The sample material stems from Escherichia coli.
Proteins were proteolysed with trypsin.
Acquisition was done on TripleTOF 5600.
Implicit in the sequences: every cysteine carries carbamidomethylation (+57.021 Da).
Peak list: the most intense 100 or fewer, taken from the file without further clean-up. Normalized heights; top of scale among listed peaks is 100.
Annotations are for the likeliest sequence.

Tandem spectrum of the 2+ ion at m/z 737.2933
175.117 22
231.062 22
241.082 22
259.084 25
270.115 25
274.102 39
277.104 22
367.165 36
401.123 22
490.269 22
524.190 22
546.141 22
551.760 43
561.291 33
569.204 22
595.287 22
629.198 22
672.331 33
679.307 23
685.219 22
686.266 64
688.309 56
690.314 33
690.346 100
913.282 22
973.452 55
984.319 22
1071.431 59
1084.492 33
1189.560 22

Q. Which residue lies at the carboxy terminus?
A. Arginine, symbol R.

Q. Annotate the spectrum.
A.
- 175.117: y1 +R
- 490.269: y4 +SLD
- 561.291: y5 +A
- 690.346: y6 +E
- 1071.431: y9 +S[Phospho]DV
- 274.102: b3 +DAS
- 913.282: b8
- 984.319: b9 +A
- 672.331: y6-H2O
- 973.452: y9-H3PO4
- 551.760: y10-H3PO4++
- 686.266: b7-H3PO4
- 688.309: prec-H3PO4++

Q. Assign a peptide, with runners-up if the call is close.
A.
* DASES[Phospho]DVEASLDR: 99%

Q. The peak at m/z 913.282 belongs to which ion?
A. m/z: 913.282 | Ion: b8 | Description: the first 8 residues (DASESDVE), charge 1+

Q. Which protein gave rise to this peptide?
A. Succinate dehydrogenase flavoprotein subunit (sdhA, P0AC43), residues 431 to 443.